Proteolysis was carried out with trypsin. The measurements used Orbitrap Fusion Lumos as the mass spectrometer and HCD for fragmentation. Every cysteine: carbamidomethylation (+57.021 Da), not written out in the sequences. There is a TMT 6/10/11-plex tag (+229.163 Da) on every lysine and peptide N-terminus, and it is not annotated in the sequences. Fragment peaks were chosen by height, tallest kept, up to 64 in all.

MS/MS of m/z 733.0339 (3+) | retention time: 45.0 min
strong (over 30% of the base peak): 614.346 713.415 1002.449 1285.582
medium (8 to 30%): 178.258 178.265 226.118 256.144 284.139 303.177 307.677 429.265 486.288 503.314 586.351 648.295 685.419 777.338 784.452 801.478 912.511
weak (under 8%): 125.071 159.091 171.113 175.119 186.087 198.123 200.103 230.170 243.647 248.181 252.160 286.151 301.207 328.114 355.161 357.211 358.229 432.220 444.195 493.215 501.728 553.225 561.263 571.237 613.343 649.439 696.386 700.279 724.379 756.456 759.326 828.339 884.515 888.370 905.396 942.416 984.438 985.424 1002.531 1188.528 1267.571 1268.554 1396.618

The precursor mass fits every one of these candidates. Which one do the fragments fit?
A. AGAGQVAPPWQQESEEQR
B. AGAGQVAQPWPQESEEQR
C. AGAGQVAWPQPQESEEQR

Best fit: B
Matching the b and y ions to the spectrum gives 14 for A, 19 for B and 16 for C.

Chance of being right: 99%
Assigned peaks:
mz,ion
175.119,y1
303.177,y2
432.220,y3
561.263,y4
648.295,y5
777.338,y6
905.396,y7
1002.449,y8
501.728,y8^2
1188.528,y9
1285.582,y10
301.207,b1
358.229,b2
429.265,b3
486.288,b4
614.346,b5
713.415,b6
784.452,b7
912.511,b8
286.151,y2-17
759.326,y6-18
888.370,y7-17
444.195,y7-18^2
984.438,y8-18
985.424,y8-17
493.215,y8-17^2
1267.571,y10-18
1268.554,y10-17
1396.618,y11-17
696.386,b6-17
586.351,a5
685.419,a6
756.456,a7
884.515,a8
171.113,internal VA
186.087,internal GQ
198.123,internal QP-28
200.103,internal AQ
226.118,internal QP
256.144,internal PW-28
284.139,internal PW
355.161,internal PQE
571.237,internal PQESE
700.279,internal PQESEE
159.091,imm W
230.170,whole tag